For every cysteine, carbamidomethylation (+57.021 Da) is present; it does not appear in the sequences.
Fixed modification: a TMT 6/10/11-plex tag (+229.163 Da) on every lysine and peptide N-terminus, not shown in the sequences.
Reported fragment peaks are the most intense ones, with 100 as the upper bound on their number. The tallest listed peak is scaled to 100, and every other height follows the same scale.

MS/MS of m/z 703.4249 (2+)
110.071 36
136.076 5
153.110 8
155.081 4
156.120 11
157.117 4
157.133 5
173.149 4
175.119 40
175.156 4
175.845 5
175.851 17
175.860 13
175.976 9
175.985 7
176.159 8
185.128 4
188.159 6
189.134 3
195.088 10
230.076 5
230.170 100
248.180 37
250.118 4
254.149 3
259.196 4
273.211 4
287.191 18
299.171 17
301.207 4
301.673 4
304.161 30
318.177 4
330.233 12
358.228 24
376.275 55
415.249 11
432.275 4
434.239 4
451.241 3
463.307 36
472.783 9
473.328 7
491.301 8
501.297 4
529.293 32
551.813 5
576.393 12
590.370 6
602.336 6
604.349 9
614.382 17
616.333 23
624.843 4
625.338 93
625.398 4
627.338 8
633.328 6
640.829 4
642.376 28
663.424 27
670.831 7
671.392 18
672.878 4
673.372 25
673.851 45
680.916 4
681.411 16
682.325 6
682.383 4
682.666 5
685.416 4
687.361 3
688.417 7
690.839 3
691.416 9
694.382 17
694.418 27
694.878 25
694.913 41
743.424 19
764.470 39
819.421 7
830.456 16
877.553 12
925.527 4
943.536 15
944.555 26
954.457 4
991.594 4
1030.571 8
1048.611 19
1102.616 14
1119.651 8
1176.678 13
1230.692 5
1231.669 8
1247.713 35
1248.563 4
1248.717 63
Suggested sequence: GAGNITSLSK, confident, 99%
Chemical formula: C55[13C]8H110N14[15N]2O19
Calculated monoisotopic mass: 1404.8342 Da
Precursor mass error: +0.7 ppm
Share of listed intensity explained: 40%
Backbone bonds with an ion: 9 of 9
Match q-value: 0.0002
Observed mass: 1404.835 Da
Order not fixed by the main ion series: none
Marked peaks: 230.17 intact tag, 259.20 a1, 287.19 b1, 330.23 a2, 358.23 b2, 376.28 y1, 415.25 b3, 463.31 y2, 501.30 a4, 529.29 b4, 551.81 y9-NH3++, 576.39 y3, 614.38 a5, 642.38 b5, 663.42 y4, 694.42 p-H2O++, 694.91 p-NH3++, 743.42 b6, 764.47 y5, 830.46 b7, 877.55 y6, 925.53 b8-H2O, 943.54 b8, 991.59 y7, 1030.57 b9, 1048.61 y8, 1119.65 y9

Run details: This one is from Oceanidesulfovibrio marinus. The sample: run type: fraction series; strain: CS1; material: cells. The peptides come from proteins digested with trypsin. Peptides were fragmented with HCD and the spectra were recorded on Q Exactive Plus.